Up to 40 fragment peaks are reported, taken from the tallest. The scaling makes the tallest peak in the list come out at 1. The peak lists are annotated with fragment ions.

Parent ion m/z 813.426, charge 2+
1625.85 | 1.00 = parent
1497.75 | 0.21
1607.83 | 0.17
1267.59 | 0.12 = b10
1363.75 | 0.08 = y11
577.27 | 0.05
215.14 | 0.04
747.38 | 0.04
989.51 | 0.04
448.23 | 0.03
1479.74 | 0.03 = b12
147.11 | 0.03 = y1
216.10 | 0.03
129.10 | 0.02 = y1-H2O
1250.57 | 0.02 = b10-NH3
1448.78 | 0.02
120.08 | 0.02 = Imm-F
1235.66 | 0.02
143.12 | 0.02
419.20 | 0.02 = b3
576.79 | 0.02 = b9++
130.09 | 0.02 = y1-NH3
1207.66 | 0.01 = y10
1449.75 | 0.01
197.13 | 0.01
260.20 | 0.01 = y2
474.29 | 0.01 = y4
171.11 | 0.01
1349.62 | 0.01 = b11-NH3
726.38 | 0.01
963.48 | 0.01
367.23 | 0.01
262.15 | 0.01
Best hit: FDRFMALRDDVLK (almost certain, 99%)
Chemical formula: C73H116N20O20S
Share of listed intensity explained: 65%
Bonds covered: 6 of 12
Protein's organism: Bacillus subtilis
Order not shown by the fragments: F1-D2, F4-D9

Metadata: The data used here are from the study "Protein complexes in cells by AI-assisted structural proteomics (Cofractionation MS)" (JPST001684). The sample derives from Bacillus subtilis subsp. subtilis str. 168. enzyme=trypsin. The instrument in this experiment was Q Exactive.